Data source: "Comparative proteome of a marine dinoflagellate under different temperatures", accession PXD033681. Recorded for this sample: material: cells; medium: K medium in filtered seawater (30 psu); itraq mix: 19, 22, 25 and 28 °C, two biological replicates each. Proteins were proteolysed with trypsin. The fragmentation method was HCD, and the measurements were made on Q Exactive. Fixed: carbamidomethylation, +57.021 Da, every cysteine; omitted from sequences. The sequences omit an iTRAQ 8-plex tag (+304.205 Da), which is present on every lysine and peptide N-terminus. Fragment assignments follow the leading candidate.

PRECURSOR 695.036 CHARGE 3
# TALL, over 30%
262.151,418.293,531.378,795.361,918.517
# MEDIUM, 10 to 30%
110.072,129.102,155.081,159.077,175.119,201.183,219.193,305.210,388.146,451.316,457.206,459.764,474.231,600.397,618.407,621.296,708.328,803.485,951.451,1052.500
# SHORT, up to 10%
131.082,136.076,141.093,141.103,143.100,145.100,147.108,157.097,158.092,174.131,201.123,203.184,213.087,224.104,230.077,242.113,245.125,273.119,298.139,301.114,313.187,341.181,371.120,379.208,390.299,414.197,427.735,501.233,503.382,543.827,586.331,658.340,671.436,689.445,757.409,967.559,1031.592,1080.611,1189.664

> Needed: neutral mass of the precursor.
Evaluating 3 × (m/z − 1.00728) gives 2082.086 Da.

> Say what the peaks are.
262.151 = y2, 918.517 = b6, 795.361 = y7, 418.293 = b1, 531.378 = b2, 951.451 = y9, 474.231 = y4, 457.206 = y4-17, 708.328 = y6, 175.119 = y1, 618.407 = b3, 1052.500 = y10, 159.077 = internal-SA, 305.210 = intact tag, 803.485 = b5, 621.296 = y5, 388.146 = internal-SAND, 129.102 = internal-GV-28, 600.397 = b3-18, 689.445 = b4, 230.077 = internal-ND, 1031.592 = b7, 671.436 = b4-18, 157.097 = internal-GV, 245.125 = y2-17, 213.087 = internal-PD, 414.197 = internal-ANDL, 390.299 = a1, 301.114 = internal-AND, 201.123 = internal-IS, 131.082 = internal-SA-28, 503.382 = a2, 1189.664 = b9, 273.119 = internal-SAN, 158.092 = y1-17

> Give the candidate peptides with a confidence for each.
LISANDLTGVSSFPDSR
Est. probability: 0.99

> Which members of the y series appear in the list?
y1, y2, y4, y5, y6, y7, y9 and y10.

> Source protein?
CRAL-TRIO domain-containing protein (PCOR1329_LOCUS52114, A0ABN9UVL2, Prorocentrum cordatum), residues 218 to 234.